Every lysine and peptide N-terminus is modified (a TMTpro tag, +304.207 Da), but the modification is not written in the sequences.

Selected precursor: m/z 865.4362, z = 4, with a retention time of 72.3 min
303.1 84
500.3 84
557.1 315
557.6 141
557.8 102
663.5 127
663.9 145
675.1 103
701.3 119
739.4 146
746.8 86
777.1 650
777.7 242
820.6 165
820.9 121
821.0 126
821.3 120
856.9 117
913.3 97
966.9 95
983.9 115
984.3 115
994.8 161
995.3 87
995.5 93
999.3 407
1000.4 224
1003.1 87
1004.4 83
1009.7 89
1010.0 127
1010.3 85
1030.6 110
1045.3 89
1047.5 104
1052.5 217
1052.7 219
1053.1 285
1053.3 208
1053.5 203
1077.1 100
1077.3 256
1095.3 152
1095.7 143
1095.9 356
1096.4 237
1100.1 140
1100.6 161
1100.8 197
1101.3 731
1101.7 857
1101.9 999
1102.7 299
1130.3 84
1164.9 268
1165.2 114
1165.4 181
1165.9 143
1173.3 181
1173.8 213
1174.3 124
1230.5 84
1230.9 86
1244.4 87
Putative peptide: FNKDQQSAFYEILNMPNLNEEQR with a sodium ion in place of a proton (+21.982 Da) (unlocalised)
Est. probability: 90%
Other candidates: none in contention
Protein's organism: Staphylococcus aureus | Measured neutral mass: 3457.716 Da
Interpreted peaks:
* 303.1 = y2
* 500.3 = y8²⁺ or b3²⁺
* 557.1 = b4²⁺
* 675.1 = y5
* 995.3 = b11²⁺
* 999.3 = y8
* 1000.4 = y8 iso1
* 1095.7 = b4-H2O
* 1165.4 = b14²⁺
* 1173.8 = y19²⁺
* 1230.5 = b15²⁺
* 1244.4 = y10

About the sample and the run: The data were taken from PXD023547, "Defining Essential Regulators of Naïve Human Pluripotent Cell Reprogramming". This one is from Homo sapiens. Experimental condition: material: pluripotent stem cell chromatin; extract: anti-PCGF3+5 chromatin immunoprecipitation (RIME). Digestion was done with trypsin. Data were collected with CID fragmentation on Orbitrap Fusion Lumos. Low-resolution MS/MS; allow 0.5 m/z on fragment masses.